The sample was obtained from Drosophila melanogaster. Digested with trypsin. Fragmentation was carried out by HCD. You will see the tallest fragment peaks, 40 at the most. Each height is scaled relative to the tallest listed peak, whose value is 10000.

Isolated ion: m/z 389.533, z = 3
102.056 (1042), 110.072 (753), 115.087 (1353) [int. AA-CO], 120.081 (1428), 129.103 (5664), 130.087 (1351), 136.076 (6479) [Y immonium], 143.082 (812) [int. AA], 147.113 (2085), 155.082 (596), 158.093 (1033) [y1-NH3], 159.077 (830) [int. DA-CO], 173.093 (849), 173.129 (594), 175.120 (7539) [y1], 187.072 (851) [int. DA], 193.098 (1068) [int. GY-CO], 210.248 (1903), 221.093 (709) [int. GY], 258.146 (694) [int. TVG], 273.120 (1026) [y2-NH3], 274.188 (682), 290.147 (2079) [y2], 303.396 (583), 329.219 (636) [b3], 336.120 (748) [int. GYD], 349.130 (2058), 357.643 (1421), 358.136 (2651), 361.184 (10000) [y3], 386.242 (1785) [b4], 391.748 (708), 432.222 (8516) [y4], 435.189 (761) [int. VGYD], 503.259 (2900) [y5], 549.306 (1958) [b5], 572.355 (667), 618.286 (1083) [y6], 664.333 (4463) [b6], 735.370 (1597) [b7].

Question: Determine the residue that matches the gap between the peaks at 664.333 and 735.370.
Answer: The residue mass of alanine (A) is 71.037, which matches the gap of 71.037.

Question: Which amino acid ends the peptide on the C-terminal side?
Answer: That is arginine (R).

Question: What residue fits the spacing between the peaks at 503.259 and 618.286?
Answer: Gap: 115.027 | Match: aspartate (D) | Residue mass: 115.027

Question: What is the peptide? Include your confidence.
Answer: KTVGYDAAADR (secure, 99%)

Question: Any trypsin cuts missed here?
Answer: Count: 1. Location: after K1.

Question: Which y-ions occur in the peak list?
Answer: y1, y2, y3, y4, y5 and y6.

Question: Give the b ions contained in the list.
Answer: b3, b4, b5, b6 and b7.